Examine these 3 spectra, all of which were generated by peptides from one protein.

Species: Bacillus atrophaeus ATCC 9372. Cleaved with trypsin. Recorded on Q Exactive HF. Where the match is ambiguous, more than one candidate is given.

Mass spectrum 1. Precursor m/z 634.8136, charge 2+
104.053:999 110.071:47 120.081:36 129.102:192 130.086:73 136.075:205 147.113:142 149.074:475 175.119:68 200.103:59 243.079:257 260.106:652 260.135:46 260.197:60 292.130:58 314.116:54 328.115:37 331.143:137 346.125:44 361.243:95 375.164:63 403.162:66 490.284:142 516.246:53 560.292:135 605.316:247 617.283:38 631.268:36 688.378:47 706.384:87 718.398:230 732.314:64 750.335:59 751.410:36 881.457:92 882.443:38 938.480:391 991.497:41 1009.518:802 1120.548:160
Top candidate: MQAGYIDETLK
Est. probability: 99%
Alternatives: none in contention
Peak assignments: Imm-M (104.053), y1-H2O (129.102), y1-NH3 (130.086), Imm-Y (136.075), y1 (147.113), int. QA (200.103), b2-NH3 (243.079), b2 (260.106), y2 (260.197), int. AGY (292.130), b3-NH3 (314.116), int. DET-H2O (328.115), b3 (331.143), int. DET (346.125), y3 (361.243), y4 (490.284), y10-H2O++ (560.292), y5 (605.316), y6 (718.398), y7 (881.457), y8 (938.480), y9 (1009.518), y10-NH3 (1120.548)

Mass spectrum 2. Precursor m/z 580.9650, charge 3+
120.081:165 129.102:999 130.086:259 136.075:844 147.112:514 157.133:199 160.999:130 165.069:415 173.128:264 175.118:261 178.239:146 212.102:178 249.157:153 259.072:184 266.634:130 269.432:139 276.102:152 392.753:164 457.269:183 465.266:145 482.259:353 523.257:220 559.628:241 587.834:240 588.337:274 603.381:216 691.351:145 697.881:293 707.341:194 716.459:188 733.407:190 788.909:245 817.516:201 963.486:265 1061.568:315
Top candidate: M[+15.9949]QAGYIDETLKQSLK
Est. probability: 99%
Alternatives: none in contention
Peak assignments: y1-H2O (129.102), y1-NH3 (130.086), Imm-Y (136.075), y1 (147.112), b2-CH4SO (212.102), b2-NH3 (259.072), b2 (276.102), y4-H2O (457.269), y8-NH3++ (465.266), parent-CH4SO+++ (559.628), y10++ (587.834), y10++ 13C (588.337), y5 (603.381), y12++ (697.881), y6 (716.459), y13++ (733.407), y14-NH3++ (788.909), y7 (817.516), y9 (1061.568)

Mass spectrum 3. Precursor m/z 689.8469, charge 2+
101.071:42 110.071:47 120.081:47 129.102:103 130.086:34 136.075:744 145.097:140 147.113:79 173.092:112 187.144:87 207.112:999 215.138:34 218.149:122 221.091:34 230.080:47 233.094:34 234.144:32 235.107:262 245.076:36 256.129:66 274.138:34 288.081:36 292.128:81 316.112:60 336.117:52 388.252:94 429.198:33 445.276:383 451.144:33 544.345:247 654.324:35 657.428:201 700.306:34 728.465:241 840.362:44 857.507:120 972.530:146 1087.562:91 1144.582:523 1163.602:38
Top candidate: AYGDDEALVGGIAK
Est. probability: 99%
Alternatives: none in contention
Peak assignments: y1-H2O (129.102), y1-NH3 (130.086), Imm-Y (136.075), y1 (147.113), a2 (207.112), y2 (218.149), int. YG (221.091), b2 (235.107), int. DE (245.076), int. GDD (288.081), b3 (292.128), int. DEA (316.112), int. YGD (336.117), y4 (388.252), int. DEAL (429.198), y5 (445.276), int. YGDD (451.144), y6 (544.345), y13++ (654.324), y7 (657.428), y8 (728.465), y9 (857.507), y10 (972.530), y11 (1087.562), y12 (1144.582)

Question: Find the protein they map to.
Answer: Acetyl-coenzyme A carboxylase carboxyl transferase subunit alpha (accA, A0ABM5LZV7).

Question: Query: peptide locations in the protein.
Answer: AYGDDEALVGGIAK (90-103), MQAGYIDETLK (277-287), MQAGYIDETLKQSLK (277-291).

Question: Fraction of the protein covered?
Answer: 29 of 325 residues, which is 9%.